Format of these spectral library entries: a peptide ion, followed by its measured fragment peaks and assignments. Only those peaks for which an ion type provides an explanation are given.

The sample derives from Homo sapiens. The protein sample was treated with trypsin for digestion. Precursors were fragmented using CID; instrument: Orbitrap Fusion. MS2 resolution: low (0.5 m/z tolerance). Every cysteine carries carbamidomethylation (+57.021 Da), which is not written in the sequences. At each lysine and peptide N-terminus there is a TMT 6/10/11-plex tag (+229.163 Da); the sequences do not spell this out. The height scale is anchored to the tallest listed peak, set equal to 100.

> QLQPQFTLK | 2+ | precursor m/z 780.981
330.4	7	a1
358.4	21	b1
376.4	14	y1
443.4	5	a2
471.5	21	b2
571.5	12	a3
590.7	11	y3
599.6	68	b3
737.4	11	y4
738.6	2	y4 M+1
772.4	13	p-H2O²⁺
824.6	7	b5
945.6	2	y6-NH3
962.7	100	y6
ID confidence: 99%

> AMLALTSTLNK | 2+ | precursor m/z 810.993
376.3	19	y1
432.3	16	b2
490.3	14	y2
545.6	29	b3
585.5	24	y3-H2O
603.3	11	y3
616.4	38	b4
704.4	18	y4
729.6	48	b5
791.3	30	y5
802.0	100	p-H2O²⁺
830.5	14	b6
892.6	43	y6
1189.6	13	y9
ID confidence: 99%